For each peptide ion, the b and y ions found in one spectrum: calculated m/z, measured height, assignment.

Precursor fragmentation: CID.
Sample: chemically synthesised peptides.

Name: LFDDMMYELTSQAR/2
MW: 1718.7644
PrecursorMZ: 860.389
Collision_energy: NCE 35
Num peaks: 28
246.156 3 y2
261.160 2 b2
374.215 12 y3
376.187 4 b3
461.247 59 y4
484.246 1 y8++
491.214 9 b4
562.294 77 y5
615.286 2 y10++
622.254 14 b5
675.378 56 y6
730.313 4 y12++
753.295 34 b6
803.847 7 y13++
804.421 81 y7
916.358 24 b7
967.484 100 y8
1045.401 31 b8
1098.525 54 y9
1158.485 36 b9
1229.565 13 y10
1259.532 29 b10
1344.592 9 y11
1346.564 5 b11
1459.619 18 y12
1474.623 10 b12
1545.660 9 b13
1606.688 1 y13

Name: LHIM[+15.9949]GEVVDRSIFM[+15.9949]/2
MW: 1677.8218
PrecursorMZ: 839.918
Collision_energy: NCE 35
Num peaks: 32
251.150 12 b2
313.122 31 y2
364.234 26 b3
426.206 7 y3
442.221 4 y7++
448.239 16 b8++
511.270 4 b4
513.238 5 y4
556.276 9 y9++
568.291 22 b5
627.319 29 b11++
658.305 2 y11++
669.339 55 y5
683.861 47 b12++
697.334 22 b6
714.847 12 y12++
757.395 96 b13++
783.376 100 y13++
784.366 47 y6
796.402 51 b7
883.434 26 y7
895.471 12 b8
982.503 20 y8
1010.498 23 b9
1111.545 3 y9
1166.599 8 b10
1168.567 26 y10
1253.631 2 b11
1315.602 36 y11
1366.715 42 b12
1428.686 37 y12
1513.783 13 b13

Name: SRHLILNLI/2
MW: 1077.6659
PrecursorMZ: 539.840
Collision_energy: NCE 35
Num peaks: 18
244.140 2 b2
245.186 8 y2
304.187 1 b5++
359.229 4 y3
360.729 2 b6++
381.199 2 b3
417.751 37 b7++
472.313 12 y4
474.293 100 b8++
494.283 14 b4
496.324 4 y8++
585.397 4 y5
607.367 27 b5
698.481 1 y6
720.452 19 b6
834.494 14 b7
835.540 11 y7
947.578 3 b8

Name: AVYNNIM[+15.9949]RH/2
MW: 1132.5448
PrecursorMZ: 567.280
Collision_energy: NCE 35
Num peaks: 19
171.113 2 b2
312.178 9 y2
334.176 3 b3
343.674 2 y5++
400.695 10 y6++
448.219 2 b4
459.213 18 y3
482.227 100 y7++
489.745 1 b8++
531.761 10 y8++
562.262 1 b5
572.297 2 y4
675.346 4 b6
686.340 11 y5
800.383 15 y6
822.381 2 b7
963.447 14 y7
978.483 19 b8
1062.515 1 y8

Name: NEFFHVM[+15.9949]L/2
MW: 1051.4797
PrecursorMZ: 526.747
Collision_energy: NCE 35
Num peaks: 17
244.093 34 b2
258.136 1 y4++
279.137 6 y2
378.206 6 y3
387.682 1 b6++
391.161 35 b3
405.204 2 y6++
461.200 47 b7++
469.726 3 y7++
515.265 14 y4
538.230 3 b4
662.333 46 y5
675.289 5 b5
774.357 9 b6
809.401 100 y6
921.392 6 b7
938.444 2 y7

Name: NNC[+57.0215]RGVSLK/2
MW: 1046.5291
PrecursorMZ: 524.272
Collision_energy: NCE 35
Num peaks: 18
229.093 13 b2
260.197 31 y2
273.116 4 b4++
330.214 14 y6++
347.229 42 y3
389.124 93 b3
410.229 29 y7++
446.297 100 y4
451.219 48 b8++
467.250 81 y8++
503.319 59 y5
545.225 38 b4
659.420 22 y6
701.315 50 b6
788.347 52 b7
819.451 28 y7
901.431 71 b8
933.493 14 y8

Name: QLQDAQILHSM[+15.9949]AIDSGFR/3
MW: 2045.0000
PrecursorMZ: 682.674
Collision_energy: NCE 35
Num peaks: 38
242.150 1 b2
291.138 1 y5++
322.187 1 y2
370.208 2 b3
379.209 1 y3
383.198 1 y7++
466.241 15 y4
485.235 1 b4
500.232 2 y9++
524.283 1 b9++
556.273 1 b5
567.799 1 b10++
568.761 21 y10++
581.268 9 y5
625.303 20 y11++
641.316 2 b11++
676.835 100 b12++
681.845 1 y12++
694.352 5 y6
733.377 1 b13++
745.875 27 y13++
765.389 4 y7
781.393 27 y14++
790.891 2 b14++
797.415 1 b7
834.406 2 b15++
838.907 35 y15++
902.936 30 y16++
910.499 2 b8
912.424 1 y8
936.451 1 b17++
959.478 2 y17++
999.456 4 y9
1047.558 1 b9
1134.590 1 b10
1136.515 1 y10
1249.599 1 y11
1281.626 1 b11

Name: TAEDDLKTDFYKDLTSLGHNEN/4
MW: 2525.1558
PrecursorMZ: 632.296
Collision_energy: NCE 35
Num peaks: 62
257.106 1 y4++
262.103 1 y2
285.617 1 y5++
302.135 6 b3
342.159 7 y6++
376.146 4 y3
385.675 10 y7++
387.187 1 b7++
417.162 3 b4
436.199 3 y8++
437.711 1 b8++
492.741 2 y9++
495.225 9 b9++
513.205 4 y4
513.248 4 y13+++
532.189 26 b5
550.254 1 y10++
551.590 2 y14+++
552.598 7 b14+++
568.759 2 b10++
570.227 52 y5
585.272 5 y15+++
586.281 18 b15+++
614.302 9 y11++
615.291 8 b16+++
645.273 5 b6
650.291 3 b11++
652.986 4 b17+++
671.993 1 b18+++
683.311 17 y6
695.833 7 y12++
704.008 10 y18+++
714.338 2 b12++
717.680 9 b19+++
742.350 95 y19+++
755.694 21 b20+++
769.368 12 y13++
770.343 46 y7
798.708 100 b21+++
809.043 50 y21+++
826.881 12 y14++
828.394 12 b14++
871.390 12 y8
874.415 2 b8
877.405 24 y15++
878.917 21 b15++
922.433 38 b16++
941.453 3 y16++
978.975 2 b17++
984.474 3 y9
989.442 7 b9
997.995 3 y17++
1007.486 1 b18++
1055.508 1 y18++
1099.501 2 y10
1133.037 1 b20++
1136.511 2 b10
1197.558 1 b21++
1227.596 1 y11
1299.574 3 b11
1427.669 1 b12
1542.696 1 b13

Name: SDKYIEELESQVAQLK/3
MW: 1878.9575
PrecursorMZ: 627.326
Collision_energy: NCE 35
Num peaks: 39
260.197 20 y2
304.158 1 b5++
331.161 5 b3
343.713 2 y6++
368.679 1 b6++
387.229 9 y7++
388.255 36 y3
433.201 5 b7++
451.751 4 y8++
459.293 100 y4
489.743 13 b8++
494.225 3 b4
508.293 8 y9++
554.264 37 b9++
558.361 50 y5
572.814 4 y10++
597.780 12 b10++
607.309 16 b5
661.809 26 b11++
686.420 19 y6
693.877 2 y12++
711.343 86 b12++
736.351 12 b6
746.862 57 b13++
773.452 43 y7
775.409 4 y13++
810.891 56 b14++
865.394 25 b7
867.433 63 b15++
902.494 21 y8
978.478 15 b8
1015.578 2 y9
1107.520 13 b9
1144.621 1 y10
1194.552 1 b10
1322.611 1 b11
1421.679 1 b12
1492.717 1 b13
1620.775 1 b14

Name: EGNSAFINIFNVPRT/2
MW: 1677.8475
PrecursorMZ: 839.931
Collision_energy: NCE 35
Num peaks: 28
276.167 2 y2
301.114 1 b3
373.219 100 y3
388.146 1 b4
459.183 3 b5
472.288 31 y4
586.331 33 y5
606.252 5 b6
610.843 1 y10++
646.362 1 y11++
689.878 1 y12++
719.336 7 b7
733.399 73 y6
746.899 1 y13++
775.410 1 y14++
780.402 21 b14++
846.483 14 y7
946.463 19 b9
960.526 77 y8
1073.610 40 y9
1093.531 12 b10
1207.574 15 b11
1220.679 46 y10
1291.716 9 y11
1306.643 74 b12
1378.748 3 y12
1403.695 2 b13
1549.812 1 y14